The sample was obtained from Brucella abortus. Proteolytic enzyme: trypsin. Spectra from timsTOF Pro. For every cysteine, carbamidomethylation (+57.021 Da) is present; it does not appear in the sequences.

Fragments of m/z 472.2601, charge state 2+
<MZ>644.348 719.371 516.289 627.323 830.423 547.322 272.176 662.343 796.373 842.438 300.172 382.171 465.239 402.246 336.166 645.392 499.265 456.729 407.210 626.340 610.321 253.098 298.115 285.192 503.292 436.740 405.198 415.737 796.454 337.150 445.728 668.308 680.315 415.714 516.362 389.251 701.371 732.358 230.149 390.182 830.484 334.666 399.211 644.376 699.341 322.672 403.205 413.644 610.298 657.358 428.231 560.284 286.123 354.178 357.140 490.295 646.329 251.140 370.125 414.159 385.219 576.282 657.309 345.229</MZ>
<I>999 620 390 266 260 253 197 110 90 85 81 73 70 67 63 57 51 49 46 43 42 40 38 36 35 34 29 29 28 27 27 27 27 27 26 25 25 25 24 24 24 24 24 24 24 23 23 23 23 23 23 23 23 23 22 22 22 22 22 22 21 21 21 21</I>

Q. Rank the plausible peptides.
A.
  IWQNGVAR [0.99]

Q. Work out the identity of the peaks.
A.
272.176	a2
300.172	b2
322.672	y6 2+
345.229	y3
385.219	y4-NH3
402.246	y4
407.210	y7-NH3 2+
415.714	y7 2+
428.231	b3
499.265	y5-NH3
516.289	y5
627.323	y6-NH3
644.348	y6
830.423	y7